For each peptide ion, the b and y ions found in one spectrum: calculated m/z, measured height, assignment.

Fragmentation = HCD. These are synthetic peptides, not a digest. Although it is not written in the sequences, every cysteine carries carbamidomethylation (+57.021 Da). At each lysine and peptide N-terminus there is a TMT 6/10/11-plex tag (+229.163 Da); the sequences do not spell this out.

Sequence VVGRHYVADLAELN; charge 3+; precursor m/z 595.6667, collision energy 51
133.061 / 64 "y1"
246.145 / 7 "y2"
321.218 / 8 "b4²⁺"
329.239 / 17 "b1"
389.748 / 11 "b5²⁺"
428.307 / 8 "b2"
471.280 / 17 "b6²⁺"
485.328 / 5 "b3"
520.814 / 13 "b7²⁺"
556.332 / 13 "b8²⁺"
613.846 / 100 "b9²⁺"
641.430 / 6 "b4"
670.388 / 4 "b10²⁺"
778.489 / 1 "b5"
1226.684 / 4 "b9"

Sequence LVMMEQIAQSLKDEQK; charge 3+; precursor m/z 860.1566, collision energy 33
343.254 / 100 "b1"
376.276 / 49 "y1"
442.323 / 80 "b2"
504.334 / 36 "y2"
553.335 / 22 "y5²⁺"
573.363 / 44 "b3"
609.877 / 16 "y6²⁺"
633.377 / 69 "y3"
653.393 / 38 "y7²⁺"
704.404 / 32 "b4"
717.422 / 28 "y8²⁺"
748.404 / 43 "y4"
752.940 / 57 "y9²⁺"
809.482 / 21 "y10²⁺"
833.446 / 41 "b5"
873.512 / 38 "y11²⁺"
916.033 / 27 "b12²⁺"
938.033 / 25 "y12²⁺"
961.505 / 48 "b6"
973.546 / 56 "b13²⁺"
1003.553 / 25 "y13²⁺"
1038.068 / 15 "b14²⁺"
1069.073 / 49 "y14²⁺"
1074.589 / 23 "b7"
1102.097 / 13 "b15²⁺"
1105.662 / 16 "y5"
1118.608 / 38 "y15²⁺"
1145.626 / 16 "b8"
1218.746 / 7 "y6"
1273.685 / 6 "b9"
1305.778 / 13 "y7"
1504.874 / 8 "y9"

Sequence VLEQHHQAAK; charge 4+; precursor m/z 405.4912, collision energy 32
224.160 / 6 "y2²⁺"
325.185 / 5 "b6³⁺"
329.239 / 55 "b1"
367.872 / 22 "b7³⁺"
376.276 / 100 "y1"
391.551 / 11 "b8³⁺"
392.237 / 14 "y5²⁺"
418.745 / 11 "b5²⁺"
442.323 / 40 "b2"
447.313 / 84 "y2"
460.767 / 9 "y6²⁺"
487.274 / 37 "b6²⁺"
518.350 / 33 "y3"
551.304 / 30 "b7²⁺"
571.365 / 31 "b3"
586.822 / 7 "b8²⁺"
646.409 / 15 "y4"
699.424 / 21 "b4"
783.467 / 6 "y5"
836.483 / 32 "b5"

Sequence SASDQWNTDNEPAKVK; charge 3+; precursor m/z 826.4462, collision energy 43
317.202 / 37 "b1"
376.276 / 48 "y1"
388.239 / 26 "b2"
416.805 / 4 "y3²⁺"
452.323 / 2 "y4²⁺"
475.271 / 15 "b3"
475.344 / 23 "y2"
500.850 / 21 "y5²⁺"
590.298 / 100 "b4"
622.392 / 2 "y7²⁺"
718.357 / 41 "b5"
832.602 / 4 "y3"
903.639 / 3 "y4"
904.436 / 5 "b6"
1000.692 / 10 "y5"
1018.479 / 5 "b7"
1234.554 / 2 "b9"
1243.777 / 1 "y7"

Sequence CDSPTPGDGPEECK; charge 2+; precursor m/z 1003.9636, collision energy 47
376.276 / 20 "y1"
390.201 / 37 "b1"
505.228 / 100 "b2"
536.306 / 19 "y2"
592.260 / 21 "b3"
665.349 / 8 "y3"
689.313 / 5 "b4"
790.360 / 4 "b5"
794.392 / 1 "y4"
891.444 / 3 "y5"
948.466 / 8 "y6"
1059.461 / 2 "b8"
1063.493 / 1 "y7"
1217.567 / 2 "y9"

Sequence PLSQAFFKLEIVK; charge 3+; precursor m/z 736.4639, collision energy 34
327.223 / 3 "b1"
376.276 / 100 "y1"
440.307 / 34 "b2"
475.344 / 43 "y2"
527.339 / 20 "b3"
588.428 / 43 "y3"
594.410 / 18 "y6²⁺"
655.398 / 29 "b4"
667.944 / 18 "y7²⁺"
689.418 / 62 "b8²⁺"
717.471 / 66 "y4"
726.435 / 35 "b5"
741.478 / 20 "y8²⁺"
745.960 / 32 "b9²⁺"
776.997 / 23 "y9²⁺"
810.482 / 77 "b10²⁺"
830.555 / 42 "y5"
841.026 / 12 "y10²⁺"
867.024 / 38 "b11²⁺"
873.503 / 28 "b6"
884.542 / 42 "y11²⁺"
916.558 / 22 "b12²⁺"
941.084 / 17 "y12²⁺"
1020.572 / 22 "b7"
1187.813 / 9 "y6"
1481.950 / 6 "y8"

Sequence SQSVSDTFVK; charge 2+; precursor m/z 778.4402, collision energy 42
317.202 / 56 "b1"
376.276 / 100 "y1"
445.261 / 43 "b2"
475.344 / 34 "y2"
532.293 / 58 "b3"
622.413 / 13 "y3"
631.361 / 25 "b4"
718.393 / 9 "b5"
723.460 / 21 "y4"
833.420 / 46 "b6"
925.519 / 7 "y6"
934.468 / 15 "b7"
1081.536 / 4 "b8"